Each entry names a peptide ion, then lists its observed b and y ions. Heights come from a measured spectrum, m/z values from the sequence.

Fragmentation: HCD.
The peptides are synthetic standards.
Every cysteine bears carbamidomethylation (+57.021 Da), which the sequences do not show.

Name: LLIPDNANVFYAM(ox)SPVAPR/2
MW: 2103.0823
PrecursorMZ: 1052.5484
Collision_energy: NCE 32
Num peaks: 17
175.119 11 y(1)
227.175 100 b(2)
272.172 37 y(2)
340.259 5 b(3)
343.209 20 y(3)
539.330 31 y(5)
626.362 25 y(6)
773.397 17 y(7)
844.435 39 y(8)
882.922 8 y(16) 2+
1007.498 42 y(9)
1154.566 72 y(10)
1253.635 16 y(11)
1367.678 21 y(12)
1438.715 8 y(13)
1667.785 5 y(15)
1764.837 16 y(16)

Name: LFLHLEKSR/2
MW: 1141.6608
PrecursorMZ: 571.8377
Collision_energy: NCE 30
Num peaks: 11
175.119 44 y(1)
261.160 52 b(2)
385.219 100 y(6) 2+
390.246 14 y(3)
441.761 88 y(7) 2+
511.303 16 b(4)
515.296 40 y(8) 2+
519.289 40 y(4)
632.373 62 y(5)
769.432 69 y(6)
882.516 43 y(7)

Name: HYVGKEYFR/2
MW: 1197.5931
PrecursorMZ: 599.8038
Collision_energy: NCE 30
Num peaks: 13
175.119 9 y(1)
301.130 64 b(2)
322.187 1 y(2)
400.198 13 b(3)
449.743 2 y(7) 2+
485.251 7 y(3)
531.274 19 y(8) 2+
614.293 6 y(4)
742.388 4 y(5)
799.410 41 y(6)
898.478 100 y(7)
1024.489 1 b(8)
1061.542 47 y(8)

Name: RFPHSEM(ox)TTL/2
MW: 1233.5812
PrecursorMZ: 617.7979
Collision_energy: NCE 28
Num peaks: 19
132.102 7 y(1)
233.150 34 y(2)
304.177 51 b(2)
313.164 5 b(5) 2+
334.197 11 y(3)
377.685 33 b(6) 2+
401.230 6 b(3)
451.203 100 b(7) 2+
481.233 10 y(4)
501.727 81 b(8) 2+
538.288 69 b(4)
552.251 55 b(9) 2+
625.320 30 b(5)
754.363 48 b(6)
834.366 9 y(7)
901.398 31 b(7)
931.419 23 y(8)
1002.446 23 b(8)
1103.494 7 b(9)

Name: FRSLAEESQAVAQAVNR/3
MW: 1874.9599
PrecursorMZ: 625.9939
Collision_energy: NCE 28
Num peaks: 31
175.119 5 y(1)
289.162 9 y(2)
294.167 2 y(5) 2+
304.177 2 b(2)
329.685 5 y(6) 2+
379.219 2 y(7) 2+
388.230 14 y(3)
417.211 8 b(7) 2+
459.267 27 y(4)
460.727 10 b(8) 2+
504.293 3 b(4)
524.757 11 b(9) 2+
560.275 28 b(10) 2+
575.330 10 b(5)
587.326 43 y(5)
609.809 5 b(11) 2+
645.328 3 b(12) 2+
658.363 100 y(6)
704.373 19 b(6)
709.357 2 b(13) 2+
744.876 4 b(14) 2+
757.432 48 y(7)
828.469 38 y(8)
833.415 26 b(7)
920.447 12 b(8)
956.527 5 y(9)
1043.559 3 y(10)
1048.506 13 b(9)
1119.543 30 b(10)
1218.611 7 b(11)
1289.648 4 b(12)

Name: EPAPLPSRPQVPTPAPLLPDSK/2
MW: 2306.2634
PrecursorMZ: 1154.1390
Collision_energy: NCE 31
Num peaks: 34
147.113 1 y(1)
227.103 2 b(2)
234.145 33 y(2)
298.140 2 b(3)
349.172 5 y(3)
395.193 2 b(4)
446.225 100 y(4)
508.277 4 b(5)
559.309 18 y(5)
672.393 2 y(6)
685.875 1 b(13) 2+
769.445 32 y(7)
769.920 5 b(15) 2+
818.446 4 b(16) 2+
840.483 1 y(8)
848.462 4 b(8)
874.988 6 b(17) 2+
900.504 7 y(17) 2+
931.530 5 b(18) 2+
937.535 11 y(9)
1005.573 15 y(19) 2+
1037.570 3 b(20) 2+
1041.091 7 y(20) 2+
1081.086 2 b(21) 2+
1089.618 19 y(21) 2+
1135.636 9 y(11)
1172.642 12 b(11)
1370.743 10 b(13)
1459.816 3 y(14)
1467.795 1 b(14)
1538.833 19 b(15)
1748.969 5 b(17)
1800.001 6 y(17)
1862.053 23 b(18)